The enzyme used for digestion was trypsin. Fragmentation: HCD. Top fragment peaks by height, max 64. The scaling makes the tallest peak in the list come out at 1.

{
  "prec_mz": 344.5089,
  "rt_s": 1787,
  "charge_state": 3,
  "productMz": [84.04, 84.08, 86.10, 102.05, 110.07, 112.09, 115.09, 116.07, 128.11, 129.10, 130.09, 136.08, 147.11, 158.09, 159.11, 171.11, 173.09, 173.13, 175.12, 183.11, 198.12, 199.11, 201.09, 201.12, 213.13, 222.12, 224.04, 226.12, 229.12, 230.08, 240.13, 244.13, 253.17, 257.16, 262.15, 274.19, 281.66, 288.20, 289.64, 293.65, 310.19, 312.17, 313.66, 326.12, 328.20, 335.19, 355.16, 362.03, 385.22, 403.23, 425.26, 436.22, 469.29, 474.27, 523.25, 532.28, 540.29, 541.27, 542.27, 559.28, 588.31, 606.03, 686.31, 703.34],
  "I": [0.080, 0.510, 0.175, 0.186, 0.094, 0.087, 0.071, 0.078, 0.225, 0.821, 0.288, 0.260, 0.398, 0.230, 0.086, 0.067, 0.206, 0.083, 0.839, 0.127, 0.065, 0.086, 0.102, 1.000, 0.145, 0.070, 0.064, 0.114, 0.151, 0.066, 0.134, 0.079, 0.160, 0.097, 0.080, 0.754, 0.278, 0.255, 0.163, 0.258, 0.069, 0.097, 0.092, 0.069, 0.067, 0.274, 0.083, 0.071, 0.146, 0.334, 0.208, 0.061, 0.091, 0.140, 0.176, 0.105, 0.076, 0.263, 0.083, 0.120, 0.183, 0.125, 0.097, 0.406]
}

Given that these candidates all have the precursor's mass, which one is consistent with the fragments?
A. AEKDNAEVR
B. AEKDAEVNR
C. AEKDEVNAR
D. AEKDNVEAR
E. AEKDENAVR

Result: A, AEKDNAEVR. Matched fragment ions of the b and y series: 7 for A, 4 for B, 4 for C, 5 for D and 5 for E.

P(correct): 0.99
Peak annotations: 84.04 is immonium E-H2O | 84.08 is immonium K-NH3 | 102.05 is immonium E | 112.09 is immonium R-NH3 | 158.09 is y1-NH3 | 173.09 is a2 | 175.12 is y1 | 201.09 is b2 | 257.16 is y2-NH3 | 274.19 is y2 | 385.22 is y3-H2O | 403.23 is y3 | 474.27 is y4 | 588.31 is y5 | 686.31 is y6-NH3 | 703.34 is y6